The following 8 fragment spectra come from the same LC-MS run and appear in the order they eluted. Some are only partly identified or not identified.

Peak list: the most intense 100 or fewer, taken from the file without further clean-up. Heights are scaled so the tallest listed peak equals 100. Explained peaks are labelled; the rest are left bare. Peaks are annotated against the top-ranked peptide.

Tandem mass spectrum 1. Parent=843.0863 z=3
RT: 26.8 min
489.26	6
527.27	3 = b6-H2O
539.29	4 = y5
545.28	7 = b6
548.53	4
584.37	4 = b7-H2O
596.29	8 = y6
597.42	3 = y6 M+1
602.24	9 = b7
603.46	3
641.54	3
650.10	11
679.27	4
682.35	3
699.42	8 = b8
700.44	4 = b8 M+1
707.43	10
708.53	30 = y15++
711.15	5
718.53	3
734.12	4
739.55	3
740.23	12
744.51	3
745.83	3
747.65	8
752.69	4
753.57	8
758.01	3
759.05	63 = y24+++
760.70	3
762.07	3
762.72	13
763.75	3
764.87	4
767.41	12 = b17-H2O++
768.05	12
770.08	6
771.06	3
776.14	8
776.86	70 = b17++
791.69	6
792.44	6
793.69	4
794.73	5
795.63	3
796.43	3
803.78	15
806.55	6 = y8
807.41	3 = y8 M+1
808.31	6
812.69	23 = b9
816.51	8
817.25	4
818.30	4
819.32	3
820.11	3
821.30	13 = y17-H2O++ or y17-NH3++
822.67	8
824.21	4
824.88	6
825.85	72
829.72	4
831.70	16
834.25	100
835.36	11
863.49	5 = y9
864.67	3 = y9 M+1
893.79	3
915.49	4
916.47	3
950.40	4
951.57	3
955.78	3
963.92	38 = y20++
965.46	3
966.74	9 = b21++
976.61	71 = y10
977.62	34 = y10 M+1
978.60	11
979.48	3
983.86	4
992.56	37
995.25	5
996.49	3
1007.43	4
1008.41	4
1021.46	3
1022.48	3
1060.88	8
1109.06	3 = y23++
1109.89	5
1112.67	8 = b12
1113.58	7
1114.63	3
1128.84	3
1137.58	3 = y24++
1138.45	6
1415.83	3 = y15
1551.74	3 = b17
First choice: GPVGPHGPP[+15.9949]GKDGTSGHP[+15.9949]GPIGPP[+15.9949]GPR [75%]

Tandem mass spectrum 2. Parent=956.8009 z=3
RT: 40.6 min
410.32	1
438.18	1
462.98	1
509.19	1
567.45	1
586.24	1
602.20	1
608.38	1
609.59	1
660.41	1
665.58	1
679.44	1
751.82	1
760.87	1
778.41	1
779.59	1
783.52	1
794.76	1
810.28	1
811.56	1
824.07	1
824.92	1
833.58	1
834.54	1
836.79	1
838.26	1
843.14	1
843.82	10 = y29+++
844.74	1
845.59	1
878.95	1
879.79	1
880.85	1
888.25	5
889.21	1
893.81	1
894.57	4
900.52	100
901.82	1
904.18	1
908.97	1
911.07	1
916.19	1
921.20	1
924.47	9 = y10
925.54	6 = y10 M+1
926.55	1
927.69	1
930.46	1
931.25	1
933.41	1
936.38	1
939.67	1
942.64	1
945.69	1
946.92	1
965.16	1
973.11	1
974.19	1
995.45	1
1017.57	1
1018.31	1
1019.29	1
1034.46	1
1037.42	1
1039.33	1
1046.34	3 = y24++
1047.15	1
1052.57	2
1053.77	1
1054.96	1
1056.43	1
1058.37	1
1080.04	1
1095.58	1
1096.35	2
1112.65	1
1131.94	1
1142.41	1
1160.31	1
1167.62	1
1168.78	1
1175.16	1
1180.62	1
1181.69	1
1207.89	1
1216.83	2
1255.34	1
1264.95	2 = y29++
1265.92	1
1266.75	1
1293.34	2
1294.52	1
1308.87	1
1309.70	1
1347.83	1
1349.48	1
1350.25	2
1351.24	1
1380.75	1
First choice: GLP[+15.9949]GPP[+15.9949]GAVGPAGKDGEAGAQGAP[+15.9949]GPAGPAGER [30%]

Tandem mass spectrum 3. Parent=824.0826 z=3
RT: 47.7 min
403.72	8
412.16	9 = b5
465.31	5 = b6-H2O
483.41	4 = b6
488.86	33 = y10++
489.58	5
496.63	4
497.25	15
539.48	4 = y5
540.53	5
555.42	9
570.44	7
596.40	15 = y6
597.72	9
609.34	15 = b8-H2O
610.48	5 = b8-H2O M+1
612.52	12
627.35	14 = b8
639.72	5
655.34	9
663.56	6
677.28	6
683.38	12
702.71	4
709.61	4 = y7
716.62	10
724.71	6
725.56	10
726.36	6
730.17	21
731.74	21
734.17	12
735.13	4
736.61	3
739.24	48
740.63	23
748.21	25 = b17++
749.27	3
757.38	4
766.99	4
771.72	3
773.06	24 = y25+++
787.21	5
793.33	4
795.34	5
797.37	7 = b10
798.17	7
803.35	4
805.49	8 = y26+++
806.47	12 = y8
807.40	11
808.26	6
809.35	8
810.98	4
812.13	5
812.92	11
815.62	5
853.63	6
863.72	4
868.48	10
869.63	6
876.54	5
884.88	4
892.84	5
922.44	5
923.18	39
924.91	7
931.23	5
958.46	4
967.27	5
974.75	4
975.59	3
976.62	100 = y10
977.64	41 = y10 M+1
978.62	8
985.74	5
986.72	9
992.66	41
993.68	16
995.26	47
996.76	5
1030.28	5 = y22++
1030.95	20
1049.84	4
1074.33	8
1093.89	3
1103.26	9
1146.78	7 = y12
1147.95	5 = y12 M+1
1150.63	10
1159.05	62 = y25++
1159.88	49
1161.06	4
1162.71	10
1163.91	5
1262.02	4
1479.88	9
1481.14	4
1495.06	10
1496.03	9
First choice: GPP[+15.9949]GSAGSP[+15.9949]GKDGLNGLP[+15.9949]GPIGPP[+15.9949]GPR [60%] or GP[+15.9949]PGSAGSP[+15.9949]GKDGLNGLP[+15.9949]GPIGPP[+15.9949]GPR [5%]
Localization is not certain.

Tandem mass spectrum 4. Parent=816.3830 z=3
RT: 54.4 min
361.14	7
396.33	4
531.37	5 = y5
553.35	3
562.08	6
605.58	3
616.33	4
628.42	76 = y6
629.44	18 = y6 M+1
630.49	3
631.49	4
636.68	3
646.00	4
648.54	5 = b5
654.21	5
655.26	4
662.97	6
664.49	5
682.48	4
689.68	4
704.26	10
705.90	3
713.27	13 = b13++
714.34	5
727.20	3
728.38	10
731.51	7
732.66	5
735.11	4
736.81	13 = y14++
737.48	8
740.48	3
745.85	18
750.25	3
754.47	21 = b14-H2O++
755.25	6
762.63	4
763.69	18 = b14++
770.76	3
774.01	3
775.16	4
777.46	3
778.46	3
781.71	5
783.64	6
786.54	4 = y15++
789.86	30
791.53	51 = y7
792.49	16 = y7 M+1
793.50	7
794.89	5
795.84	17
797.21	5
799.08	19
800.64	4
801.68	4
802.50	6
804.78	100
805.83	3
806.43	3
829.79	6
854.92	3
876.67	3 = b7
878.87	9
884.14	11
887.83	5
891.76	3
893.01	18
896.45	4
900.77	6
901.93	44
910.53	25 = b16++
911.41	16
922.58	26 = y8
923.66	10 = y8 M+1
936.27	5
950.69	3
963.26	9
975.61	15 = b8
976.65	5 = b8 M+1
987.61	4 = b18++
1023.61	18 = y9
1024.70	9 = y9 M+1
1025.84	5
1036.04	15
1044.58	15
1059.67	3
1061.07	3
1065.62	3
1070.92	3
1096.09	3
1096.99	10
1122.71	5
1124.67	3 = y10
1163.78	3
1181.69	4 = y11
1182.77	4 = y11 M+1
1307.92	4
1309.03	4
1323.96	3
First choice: [+57.0215]-KDLYANNVM[+15.9949]SGGTTMYPGIADR [35%] or K[+57.0215]DLYANNVM[+15.9949]SGGTTMYPGIADR [25%] or KD[+57.0215]LYANNVM[+15.9949]SGGTTMYPGIADR [15%]
Localization is not certain.

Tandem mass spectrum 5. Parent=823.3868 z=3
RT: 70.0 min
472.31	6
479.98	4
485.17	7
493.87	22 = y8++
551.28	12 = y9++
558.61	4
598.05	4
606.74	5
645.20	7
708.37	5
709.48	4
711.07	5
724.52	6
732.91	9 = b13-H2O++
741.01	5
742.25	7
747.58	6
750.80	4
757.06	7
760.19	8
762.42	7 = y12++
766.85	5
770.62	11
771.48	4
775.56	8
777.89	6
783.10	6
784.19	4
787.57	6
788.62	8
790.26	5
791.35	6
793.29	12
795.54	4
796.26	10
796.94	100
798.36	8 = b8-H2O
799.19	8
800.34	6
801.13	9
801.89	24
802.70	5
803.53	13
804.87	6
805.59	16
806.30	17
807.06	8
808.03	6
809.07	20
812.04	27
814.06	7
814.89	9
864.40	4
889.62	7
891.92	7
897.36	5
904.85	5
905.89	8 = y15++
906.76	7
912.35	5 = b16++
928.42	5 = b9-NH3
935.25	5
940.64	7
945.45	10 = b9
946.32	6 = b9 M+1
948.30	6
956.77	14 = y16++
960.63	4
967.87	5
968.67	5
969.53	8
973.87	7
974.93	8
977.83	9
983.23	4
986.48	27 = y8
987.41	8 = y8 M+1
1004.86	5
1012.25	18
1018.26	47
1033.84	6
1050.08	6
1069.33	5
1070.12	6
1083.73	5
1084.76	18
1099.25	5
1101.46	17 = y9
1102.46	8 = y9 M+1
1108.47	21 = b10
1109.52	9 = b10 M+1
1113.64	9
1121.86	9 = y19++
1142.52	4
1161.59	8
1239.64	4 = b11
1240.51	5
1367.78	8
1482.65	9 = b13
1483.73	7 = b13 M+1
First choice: ILAQMTGTEYMQDPDEEALR[+0.9840]R [80%] or ILAQMTGTEYMQDPDEEALRR[+0.9840] [5%]
Localization is not certain.

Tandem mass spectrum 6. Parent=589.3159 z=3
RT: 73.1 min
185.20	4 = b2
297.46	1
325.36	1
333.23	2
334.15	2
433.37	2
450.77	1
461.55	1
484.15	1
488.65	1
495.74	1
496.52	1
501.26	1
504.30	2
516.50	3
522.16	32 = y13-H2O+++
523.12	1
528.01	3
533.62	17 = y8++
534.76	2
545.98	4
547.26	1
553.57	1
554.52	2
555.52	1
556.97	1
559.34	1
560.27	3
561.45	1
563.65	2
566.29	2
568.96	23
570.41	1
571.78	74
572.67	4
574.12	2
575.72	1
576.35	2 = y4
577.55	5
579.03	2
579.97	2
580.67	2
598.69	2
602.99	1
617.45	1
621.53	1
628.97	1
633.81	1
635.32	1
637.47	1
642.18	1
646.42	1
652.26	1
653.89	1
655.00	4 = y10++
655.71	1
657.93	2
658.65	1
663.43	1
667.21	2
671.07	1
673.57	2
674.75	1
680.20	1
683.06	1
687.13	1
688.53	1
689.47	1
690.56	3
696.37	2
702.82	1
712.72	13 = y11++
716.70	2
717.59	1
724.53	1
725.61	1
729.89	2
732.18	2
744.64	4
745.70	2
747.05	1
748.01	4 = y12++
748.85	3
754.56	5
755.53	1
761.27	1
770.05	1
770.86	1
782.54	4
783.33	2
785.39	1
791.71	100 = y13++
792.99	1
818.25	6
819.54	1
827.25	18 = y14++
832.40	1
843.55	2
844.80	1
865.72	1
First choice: LASADIETYLLEK[+57.0215]SR [40%] or LASADIETYLLE[+57.0215]KSR [30%]
Localization is not certain.

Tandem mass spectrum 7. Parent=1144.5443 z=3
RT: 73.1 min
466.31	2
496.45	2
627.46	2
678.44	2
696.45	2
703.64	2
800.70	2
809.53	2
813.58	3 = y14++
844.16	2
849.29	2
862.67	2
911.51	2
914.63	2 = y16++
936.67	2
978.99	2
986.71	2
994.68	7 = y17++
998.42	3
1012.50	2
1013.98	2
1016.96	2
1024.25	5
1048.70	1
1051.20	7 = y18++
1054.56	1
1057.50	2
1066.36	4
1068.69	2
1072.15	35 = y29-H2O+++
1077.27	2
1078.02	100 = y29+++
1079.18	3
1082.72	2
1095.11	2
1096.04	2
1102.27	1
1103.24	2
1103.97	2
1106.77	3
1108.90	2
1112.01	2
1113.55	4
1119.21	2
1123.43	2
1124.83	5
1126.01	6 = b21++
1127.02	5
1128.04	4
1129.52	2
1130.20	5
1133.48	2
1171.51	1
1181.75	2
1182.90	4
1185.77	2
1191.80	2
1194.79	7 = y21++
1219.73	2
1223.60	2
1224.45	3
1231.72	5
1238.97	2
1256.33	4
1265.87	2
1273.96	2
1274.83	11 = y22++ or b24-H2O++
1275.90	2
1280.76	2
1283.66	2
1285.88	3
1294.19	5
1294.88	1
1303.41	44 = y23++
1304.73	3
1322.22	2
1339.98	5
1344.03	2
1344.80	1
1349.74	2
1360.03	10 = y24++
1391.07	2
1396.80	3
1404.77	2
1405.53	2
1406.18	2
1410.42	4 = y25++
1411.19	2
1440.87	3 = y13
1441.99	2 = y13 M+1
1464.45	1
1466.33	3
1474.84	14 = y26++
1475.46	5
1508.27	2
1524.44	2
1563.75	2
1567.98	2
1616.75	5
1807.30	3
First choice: SLPSVETLGC[+57.0215]TSVIC[+57.0215]SDK[+57.0215]TGTLTTNQMSVC[+57.0215]K [60%] or SLPSVETLGC[+57.0215]TSVIC[+57.0215]SD[+57.0215]KTGTLTTNQMSVC[+57.0215]K [10%]
Localization is not certain.

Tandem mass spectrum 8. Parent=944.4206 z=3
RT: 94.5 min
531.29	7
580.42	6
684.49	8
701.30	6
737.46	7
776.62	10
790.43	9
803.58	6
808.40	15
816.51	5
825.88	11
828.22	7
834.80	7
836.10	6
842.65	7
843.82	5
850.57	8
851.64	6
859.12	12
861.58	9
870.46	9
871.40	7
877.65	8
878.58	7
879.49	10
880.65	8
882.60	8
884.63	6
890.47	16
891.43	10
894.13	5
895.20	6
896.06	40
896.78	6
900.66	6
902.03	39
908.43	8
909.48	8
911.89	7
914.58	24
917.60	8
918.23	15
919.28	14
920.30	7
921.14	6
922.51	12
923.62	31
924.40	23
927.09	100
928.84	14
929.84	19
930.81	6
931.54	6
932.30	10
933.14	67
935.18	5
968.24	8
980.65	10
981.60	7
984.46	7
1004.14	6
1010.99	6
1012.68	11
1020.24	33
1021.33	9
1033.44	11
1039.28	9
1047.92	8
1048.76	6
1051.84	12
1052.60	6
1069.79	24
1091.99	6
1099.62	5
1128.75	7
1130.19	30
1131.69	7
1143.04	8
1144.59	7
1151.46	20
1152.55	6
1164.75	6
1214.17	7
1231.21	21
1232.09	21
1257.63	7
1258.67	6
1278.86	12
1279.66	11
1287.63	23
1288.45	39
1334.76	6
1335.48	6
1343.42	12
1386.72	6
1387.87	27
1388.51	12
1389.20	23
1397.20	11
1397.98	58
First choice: unassigned

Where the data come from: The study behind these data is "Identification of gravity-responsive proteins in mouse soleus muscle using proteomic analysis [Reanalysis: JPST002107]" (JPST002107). The specimen is from Mus musculus. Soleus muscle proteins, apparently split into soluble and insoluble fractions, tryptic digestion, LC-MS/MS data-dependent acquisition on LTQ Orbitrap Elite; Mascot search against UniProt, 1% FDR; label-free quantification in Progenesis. Sample conditions: strain: C57BL/6J; material: soleus muscle; treatment: hypergravity. Digestion protease: trypsin. The instrument used was LTQ Orbitrap Elite. Fragment tolerance: 0.5 m/z.